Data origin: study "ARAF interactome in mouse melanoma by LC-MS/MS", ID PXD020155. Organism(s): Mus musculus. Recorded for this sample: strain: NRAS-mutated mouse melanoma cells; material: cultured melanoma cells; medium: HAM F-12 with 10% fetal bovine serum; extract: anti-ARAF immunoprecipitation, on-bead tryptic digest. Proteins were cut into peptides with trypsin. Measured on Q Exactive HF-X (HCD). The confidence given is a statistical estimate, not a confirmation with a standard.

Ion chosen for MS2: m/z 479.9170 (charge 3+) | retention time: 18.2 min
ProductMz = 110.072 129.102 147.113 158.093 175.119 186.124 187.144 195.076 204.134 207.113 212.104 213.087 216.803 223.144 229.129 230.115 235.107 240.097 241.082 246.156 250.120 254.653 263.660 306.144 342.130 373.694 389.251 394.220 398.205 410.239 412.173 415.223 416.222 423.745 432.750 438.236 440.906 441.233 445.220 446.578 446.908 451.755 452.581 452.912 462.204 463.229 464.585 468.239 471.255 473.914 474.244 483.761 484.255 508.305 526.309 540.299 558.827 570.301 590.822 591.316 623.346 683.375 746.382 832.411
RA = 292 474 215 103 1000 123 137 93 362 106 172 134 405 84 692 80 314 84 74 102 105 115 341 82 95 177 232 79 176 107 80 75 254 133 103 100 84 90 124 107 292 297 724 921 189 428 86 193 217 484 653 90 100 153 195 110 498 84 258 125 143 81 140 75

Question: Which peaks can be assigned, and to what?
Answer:
175.119  y1 +R
389.251  y3 +TL
526.309  y4 +H
263.660  y4^2
410.239  y6^2 +RH
483.761  y7^2 +M[+15.9949]
540.299  y8^2 +I
590.822  y9^2 +T
394.220  y9^3
158.093  y1-NH3
186.124  y3-H2O^2
508.305  y4-H2O
254.653  y4-H2O^2
451.755  y7-CH4SO^2
558.827  y9-CH4SO^2
240.097  b2-H2O
241.082  b2-NH3
342.130  b3-NH3
230.115  a2
473.914  parent-H2O^3
474.244  parent-NH3^3
110.072  imm(H)

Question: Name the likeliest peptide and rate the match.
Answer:
1. QETIM[+15.9949]RHHTLR (near certain)